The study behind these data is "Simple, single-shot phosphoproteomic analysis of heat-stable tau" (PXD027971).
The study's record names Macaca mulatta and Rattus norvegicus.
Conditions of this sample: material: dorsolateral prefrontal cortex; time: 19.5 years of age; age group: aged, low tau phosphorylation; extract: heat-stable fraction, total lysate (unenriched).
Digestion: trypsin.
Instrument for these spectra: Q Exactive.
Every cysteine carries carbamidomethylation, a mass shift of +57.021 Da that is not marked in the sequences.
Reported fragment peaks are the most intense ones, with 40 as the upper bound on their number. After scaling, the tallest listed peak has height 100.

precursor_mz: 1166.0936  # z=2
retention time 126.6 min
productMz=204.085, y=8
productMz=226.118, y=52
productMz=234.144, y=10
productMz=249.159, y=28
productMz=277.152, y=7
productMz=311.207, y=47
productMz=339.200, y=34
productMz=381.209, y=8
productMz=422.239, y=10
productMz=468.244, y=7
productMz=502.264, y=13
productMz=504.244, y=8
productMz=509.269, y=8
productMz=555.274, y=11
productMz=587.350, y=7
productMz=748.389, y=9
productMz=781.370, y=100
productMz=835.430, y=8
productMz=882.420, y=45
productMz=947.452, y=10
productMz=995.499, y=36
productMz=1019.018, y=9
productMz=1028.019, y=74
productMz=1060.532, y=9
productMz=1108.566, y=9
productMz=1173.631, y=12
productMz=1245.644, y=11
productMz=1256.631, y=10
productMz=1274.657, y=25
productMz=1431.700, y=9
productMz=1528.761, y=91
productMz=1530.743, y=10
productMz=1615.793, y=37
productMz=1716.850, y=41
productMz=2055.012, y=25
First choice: YLPGAITSPGEHILTPESSFSK 99%
PTMs: none
Theoretical neutral mass: 2330.1794 Da
Backbone bonds with an ion: 14 of 21
Observed mass: 2330.173 Da
Residues whose order the peaks leave open: Y1-L2, P3-A5, G10-E11, H12-I13, P16-E17, S21-K22
Annotated peaks: 781.370 -> y7 | 1528.761 -> y14 | 1028.019 -> y20^2 | 226.118 -> int PGA | 882.420 -> y8 | 1716.850 -> y16 | 1615.793 -> y15 | 995.499 -> y9 | 339.200 -> int LPGA | 249.159 -> a2 | 2055.012 -> y20 | 502.264 -> b5 | 555.274 -> y5 | 1245.644 -> y11 | 234.144 -> y2 | 1431.700 -> y13 | 1019.018 -> y20-H2O^2 | 381.209 -> y3 | 277.152 -> b2 | 468.244 -> y4